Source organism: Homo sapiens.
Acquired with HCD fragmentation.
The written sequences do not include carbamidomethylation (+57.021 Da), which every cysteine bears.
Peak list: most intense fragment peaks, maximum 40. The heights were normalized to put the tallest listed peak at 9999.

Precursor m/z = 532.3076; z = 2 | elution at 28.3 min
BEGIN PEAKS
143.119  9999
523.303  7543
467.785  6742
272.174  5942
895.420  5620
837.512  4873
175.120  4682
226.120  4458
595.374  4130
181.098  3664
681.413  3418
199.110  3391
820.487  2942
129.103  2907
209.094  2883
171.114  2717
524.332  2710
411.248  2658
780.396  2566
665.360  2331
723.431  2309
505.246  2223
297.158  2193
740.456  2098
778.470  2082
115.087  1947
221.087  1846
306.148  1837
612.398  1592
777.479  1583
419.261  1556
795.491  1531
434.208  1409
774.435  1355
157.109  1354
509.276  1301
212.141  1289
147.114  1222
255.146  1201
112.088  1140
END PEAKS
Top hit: EPPQALRPR - firm
Calculated mass: 1062.5934 Da | Precursor error: +6.8 ppm | Cleavages seen: 6 of 8 | From protein: Chloride channel CLIC-like protein 1 (CLCC1, Q96S66) | Location: 369-377 | Species: Homo sapiens | Observed mass: 1062.601 Da
Peaks accounted for:
112.088 → immonium R-17
157.109 → y1-18
175.120 → y1
199.110 → a2
209.094 → b2-18
226.120 → int(PQ)
255.146 → y2-17
272.174 → y2
297.158 → int(PQA)
306.148 → b3-18
411.248 → y3-17
419.261 → y7^2+
434.208 → b4-18
467.785 → y8^2+
505.246 → b5-18
523.303 → p-18^2+
524.332 → y4-17
595.374 → y5-17
612.398 → y5
723.431 → y6-17
740.456 → y6
774.435 → b7-18
820.487 → y7-17
837.512 → y7